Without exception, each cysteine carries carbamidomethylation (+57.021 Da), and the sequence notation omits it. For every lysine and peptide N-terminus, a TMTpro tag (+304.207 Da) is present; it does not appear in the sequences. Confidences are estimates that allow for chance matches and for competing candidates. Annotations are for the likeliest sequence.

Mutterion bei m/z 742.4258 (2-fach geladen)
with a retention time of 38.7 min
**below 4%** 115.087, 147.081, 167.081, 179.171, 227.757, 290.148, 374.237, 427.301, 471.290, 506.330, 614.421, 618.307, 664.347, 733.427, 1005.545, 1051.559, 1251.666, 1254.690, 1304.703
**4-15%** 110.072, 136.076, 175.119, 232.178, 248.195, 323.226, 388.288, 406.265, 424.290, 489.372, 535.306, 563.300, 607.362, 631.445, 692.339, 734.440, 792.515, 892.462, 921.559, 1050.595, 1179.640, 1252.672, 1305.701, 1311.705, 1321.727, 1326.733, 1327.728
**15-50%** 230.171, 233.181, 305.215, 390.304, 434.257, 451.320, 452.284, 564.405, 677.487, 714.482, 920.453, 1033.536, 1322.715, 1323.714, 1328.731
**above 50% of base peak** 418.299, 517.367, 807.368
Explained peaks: y1 at 451.320, y2 at 564.405, y3 at 677.487, y4 at 792.515, y5 at 921.559, y6 at 1050.595, b1 at 434.257, b2 at 563.300, b3 at 692.339, b4 at 807.368, b5 at 920.453, b6 at 1033.536, a1 at 406.265, a2 at 535.306, a3 at 664.347, a5 at 892.462, a6 at 1005.545, p-H2O^2 at 733.427, cleaved tag at 305.215
Plausible peptides:
  EEEDILK [firm, 99%]
Mods: only the fixed ones
Calculated monoisotopic mass: 1482.8427 Da
Source protein: Tripartite motif-containing protein 5 (TRIM5, Q9C035)
Location: 206-212
Protein's organism: Homo sapiens
Observed mass: 1482.837 Da

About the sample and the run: The sample was sourced from Homo sapiens. Recorded for this sample: material: cells. The protease used was trypsin. The peptide ions were fragmented by HCD.